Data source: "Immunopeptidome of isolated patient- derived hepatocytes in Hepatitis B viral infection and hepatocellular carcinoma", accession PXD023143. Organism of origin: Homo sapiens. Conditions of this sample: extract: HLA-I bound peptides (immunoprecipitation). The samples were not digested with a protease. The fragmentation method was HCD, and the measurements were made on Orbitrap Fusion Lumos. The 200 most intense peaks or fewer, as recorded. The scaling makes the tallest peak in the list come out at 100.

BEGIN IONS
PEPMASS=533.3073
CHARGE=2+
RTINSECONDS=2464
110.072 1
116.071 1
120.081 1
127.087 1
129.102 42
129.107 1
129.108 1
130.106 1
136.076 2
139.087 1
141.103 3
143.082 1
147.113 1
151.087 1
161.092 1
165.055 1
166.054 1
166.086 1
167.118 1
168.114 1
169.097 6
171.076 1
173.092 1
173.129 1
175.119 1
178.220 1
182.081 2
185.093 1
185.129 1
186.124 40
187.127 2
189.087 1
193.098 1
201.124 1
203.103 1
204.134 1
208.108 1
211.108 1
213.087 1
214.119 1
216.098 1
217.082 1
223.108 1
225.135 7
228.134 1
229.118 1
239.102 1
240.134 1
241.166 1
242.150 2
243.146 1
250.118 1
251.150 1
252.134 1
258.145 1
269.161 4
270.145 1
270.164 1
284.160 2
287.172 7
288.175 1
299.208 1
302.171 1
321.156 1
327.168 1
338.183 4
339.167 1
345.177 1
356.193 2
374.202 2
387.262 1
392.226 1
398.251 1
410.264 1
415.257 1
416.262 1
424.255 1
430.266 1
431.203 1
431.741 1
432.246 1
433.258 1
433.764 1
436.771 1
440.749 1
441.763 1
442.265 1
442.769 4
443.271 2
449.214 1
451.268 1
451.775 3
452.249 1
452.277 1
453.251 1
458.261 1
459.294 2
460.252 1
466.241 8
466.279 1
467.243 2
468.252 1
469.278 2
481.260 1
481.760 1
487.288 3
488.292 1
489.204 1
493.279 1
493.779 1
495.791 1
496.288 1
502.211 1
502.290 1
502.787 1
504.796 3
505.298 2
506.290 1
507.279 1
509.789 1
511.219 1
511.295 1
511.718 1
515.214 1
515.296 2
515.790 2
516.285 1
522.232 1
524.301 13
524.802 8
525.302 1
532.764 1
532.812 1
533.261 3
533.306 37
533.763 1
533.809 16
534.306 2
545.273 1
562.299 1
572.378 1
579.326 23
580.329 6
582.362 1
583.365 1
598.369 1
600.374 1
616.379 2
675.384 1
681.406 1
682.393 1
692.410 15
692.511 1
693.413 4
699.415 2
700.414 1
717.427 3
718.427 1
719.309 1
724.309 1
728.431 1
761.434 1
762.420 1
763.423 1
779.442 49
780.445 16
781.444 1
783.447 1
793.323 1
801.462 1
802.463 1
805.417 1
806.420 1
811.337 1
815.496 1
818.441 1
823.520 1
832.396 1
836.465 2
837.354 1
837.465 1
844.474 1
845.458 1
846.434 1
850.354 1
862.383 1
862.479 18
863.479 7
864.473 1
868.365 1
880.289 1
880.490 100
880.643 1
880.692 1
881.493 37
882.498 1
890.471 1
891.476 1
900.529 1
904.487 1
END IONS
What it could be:
  GKTSLLQRY (0.99)
Mods: none
Molecular formula: C47H80N14O14
Calculated mass: 1064.5978 Da
Share of listed intensity explained: 77%
Bonds covered: 8 of 8
From protein: Ras-related protein Rab-20 (RAB20, Q9NX57)
Peak annotations:
imm Y	136.08
TS-CO internal	161.09
b(2)-H2O	168.11
b(2)-NH3	169.10
TS-H2O internal	171.08
SL-CO internal	173.13
y(1)	182.08
b(2)	186.12
b(2) 13C	187.13
TS internal	189.09
SL internal	201.12
LQ internal	242.15
b(3)-H2O	269.16
b(3)-NH3	270.15
b(3)-H2O 13C	270.16
TSL-H2O internal	284.16
b(3)	287.17
b(3) 13C	288.18
TSL internal	302.17
y(2)-NH3	321.16
y(2)	338.18
b(4)-H2O	356.19
b(4)	374.20
LQR internal	398.25
TSLL internal	415.26
KTSL internal	430.27
y(7)-H2O++	431.74
y(7)-H2O++ 13C	432.25
b(8)-H2O++	433.76
y(7)++	440.75
SLLQ internal	442.27
b(8)++	442.77
b(8)++ 13C	443.27
y(3)-NH3	449.21
a(5)	459.29
y(3)	466.24
y(3) 13C	467.24
b(5)-H2O	469.28
b(5)	487.29
b(5) 13C	488.29
y(8)-H2O++	495.79
y(8)-NH3++	496.29
y(8)++	504.80
y(8)++ 13C	505.30
prec-H2O++	524.30
prec-H2O++ 13C	524.80
prec-H2O++ 13C2	525.30
prec++	533.31
prec++ 13C	533.81
prec++ 13C2	534.31
y(4)-NH3	562.30
a(6)	572.38
y(4)	579.33
y(4) 13C	580.33
b(6)-H2O	582.36
b(6)-H2O 13C	583.37
b(6)	600.37
y(5)-NH3	675.38
y(5)	692.41
y(5) 13C	693.41
b(7)	728.43
y(6)-H2O	761.43
y(6)-NH3	762.42
y(6)-NH3 13C	763.42
y(6)	779.44
y(6) 13C	780.45
y(6) 13C2	781.44
y(7)-H2O	862.48
y(7)-H2O 13C	863.48
y(7)	880.49
y(7) 13C	881.49
y(7) 13C2	882.50